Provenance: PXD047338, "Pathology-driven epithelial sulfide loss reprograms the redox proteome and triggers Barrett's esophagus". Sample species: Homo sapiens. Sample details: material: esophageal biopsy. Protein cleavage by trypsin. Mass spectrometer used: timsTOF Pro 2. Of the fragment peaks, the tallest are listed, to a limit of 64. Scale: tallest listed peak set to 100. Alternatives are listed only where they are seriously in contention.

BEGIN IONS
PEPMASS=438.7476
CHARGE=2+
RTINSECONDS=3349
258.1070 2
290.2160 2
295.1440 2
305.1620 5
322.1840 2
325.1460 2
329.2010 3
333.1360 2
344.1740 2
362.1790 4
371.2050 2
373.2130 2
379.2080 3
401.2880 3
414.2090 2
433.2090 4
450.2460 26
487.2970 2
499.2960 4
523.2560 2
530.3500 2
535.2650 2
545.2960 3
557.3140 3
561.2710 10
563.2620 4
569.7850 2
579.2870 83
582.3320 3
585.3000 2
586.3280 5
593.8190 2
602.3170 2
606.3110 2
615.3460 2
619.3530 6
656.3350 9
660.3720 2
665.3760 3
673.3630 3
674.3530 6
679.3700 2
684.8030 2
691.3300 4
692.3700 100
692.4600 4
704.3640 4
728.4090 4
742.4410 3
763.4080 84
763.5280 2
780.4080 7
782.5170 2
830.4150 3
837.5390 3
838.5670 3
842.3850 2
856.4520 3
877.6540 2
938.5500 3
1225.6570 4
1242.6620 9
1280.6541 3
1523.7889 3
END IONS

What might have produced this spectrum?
{"LAIEAGFR": 0.99}

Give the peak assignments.
258.1070 → internal EAG
305.1620 → y2-NH3
322.1840 → y2
362.1790 → y3-NH3
379.2080 → y3
450.2460 → y4
561.2710 → y5-H2O
579.2870 → y5
692.3700 → y6
763.4080 → y7

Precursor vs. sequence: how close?
Calculated m/z 438.7505 implies an error of -6.7 ppm.

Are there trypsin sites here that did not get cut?
Missed sites: 0.

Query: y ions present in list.
y2, y3, y4, y5, y6 and y7.

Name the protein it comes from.
Aldo-keto reductase family 1 member C1 (AKR1C1, Q04828), residues 40 to 47 (not unique: other genes encoding it, 2).